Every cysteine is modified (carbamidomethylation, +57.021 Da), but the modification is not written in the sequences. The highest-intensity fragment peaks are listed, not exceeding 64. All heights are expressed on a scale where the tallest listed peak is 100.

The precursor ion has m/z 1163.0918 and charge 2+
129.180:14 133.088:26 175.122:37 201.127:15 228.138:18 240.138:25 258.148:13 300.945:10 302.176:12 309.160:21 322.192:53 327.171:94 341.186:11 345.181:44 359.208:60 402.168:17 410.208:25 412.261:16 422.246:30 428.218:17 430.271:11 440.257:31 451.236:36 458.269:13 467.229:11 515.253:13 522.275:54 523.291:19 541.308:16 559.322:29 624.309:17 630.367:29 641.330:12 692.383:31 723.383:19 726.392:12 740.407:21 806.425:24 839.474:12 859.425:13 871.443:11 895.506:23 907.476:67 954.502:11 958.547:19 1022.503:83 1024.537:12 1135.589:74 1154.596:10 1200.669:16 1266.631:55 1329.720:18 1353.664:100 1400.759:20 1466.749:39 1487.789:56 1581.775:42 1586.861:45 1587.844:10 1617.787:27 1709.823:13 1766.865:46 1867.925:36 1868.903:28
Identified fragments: 175.122 = y1, 322.192 = y2, 451.236 = y3, 522.275 = y4, 692.383 = y6, 806.425 = y7, 907.476 = y8, 1022.503 = y9, 1135.589 = y10, 1266.631 = y11, 1353.664 = y12, 1466.749 = y13, 1581.775 = y14, 1709.823 = y15, 1766.865 = y16, 1867.925 = y17, 258.148 = b3, 345.181 = b4, 458.269 = b5, 559.322 = b6, 859.425 = b9, 240.138 = b3-H2O, 327.171 = b4-H2O, 440.257 = b5-H2O, 541.308 = b6-H2O, 726.392 = b8-H2O, 954.502 = b10-H2O, 430.271 = a5, 201.127 = int SI, 302.176 = int SIT, 402.168 = int TGQD
Best hit: GSISITGQDLSMLDTNGLAEFR
Assignment confidence: 0.99
Alternative assignments: n/a
Mods: none
Chemical formula: C98H161N27O36S
Calculated monoisotopic mass: 2324.1318 Da
Explained intensity: 62%
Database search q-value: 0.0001
Stretches of unproven order: G1-I3, G17-L18

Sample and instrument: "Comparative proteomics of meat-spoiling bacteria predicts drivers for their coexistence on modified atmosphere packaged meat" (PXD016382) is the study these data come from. The sample: material: bacterial cells; medium: meat simulation medium; time: exponential growth phase. Proteins were cut into peptides with trypsin. Fragmentation: HCD; instrument: Q Exactive HF-X.